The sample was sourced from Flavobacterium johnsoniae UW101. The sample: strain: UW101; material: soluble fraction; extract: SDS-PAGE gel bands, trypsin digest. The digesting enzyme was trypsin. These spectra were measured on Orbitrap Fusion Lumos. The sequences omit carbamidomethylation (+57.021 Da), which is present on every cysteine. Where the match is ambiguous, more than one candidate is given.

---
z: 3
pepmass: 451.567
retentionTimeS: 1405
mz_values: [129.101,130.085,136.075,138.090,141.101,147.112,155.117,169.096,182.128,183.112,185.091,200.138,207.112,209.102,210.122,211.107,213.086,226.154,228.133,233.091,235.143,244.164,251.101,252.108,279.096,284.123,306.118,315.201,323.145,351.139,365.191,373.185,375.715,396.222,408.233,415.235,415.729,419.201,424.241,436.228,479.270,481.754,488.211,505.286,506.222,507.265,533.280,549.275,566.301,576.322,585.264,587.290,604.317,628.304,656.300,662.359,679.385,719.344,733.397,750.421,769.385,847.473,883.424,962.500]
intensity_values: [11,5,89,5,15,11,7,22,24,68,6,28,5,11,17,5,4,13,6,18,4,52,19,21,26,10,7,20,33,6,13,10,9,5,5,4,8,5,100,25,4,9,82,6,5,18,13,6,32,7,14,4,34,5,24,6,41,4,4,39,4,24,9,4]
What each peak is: 424.241 y8++, 136.075 Y immonium, 488.211 b4-H2O, 244.164 y2, 679.385 y6, 750.421 y7, 604.317 internal-PAINHA, 323.145 internal-NHA, 566.301 y5, 200.138 a2, 279.096 internal-YD, 436.228 internal-AINH, 656.300 b6-H2O, 847.473 y8, 169.096 internal-PA, 252.108 internal-NH, 315.201 y3, 251.101 internal-YD-CO, 210.122 b2-H2O, 141.101 internal-PA-CO, 585.264 b5-H2O, 226.154 y2-H2O, 533.280 internal-PAINH, 365.191 internal-INH, 147.112 y1, 209.102 internal-HA, 129.101 y1-H2O, 284.123 internal-DPA, 373.185 b3-H2O, 883.424 b8-H2O, 481.754 y9++, 375.715 y7++, 415.729 y8-NH3++, 549.275 y5-NH3, 228.133 b2, 185.091 internal-DP-CO, 662.359 y6-NH3, 211.107 b2-NH3, 130.085 y1-NH3, 396.222 internal-PAIN, 506.222 b4, 733.397 y7-NH3, 213.086 internal-DP, 769.385 b7-H2O, 962.500 y9
Match: QVYDPAINHAPK
Match confidence: 0.99
Formula: C61H93N17O18
Explained intensity: 82%
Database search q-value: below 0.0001
Protein's organism: Flavobacterium johnsoniae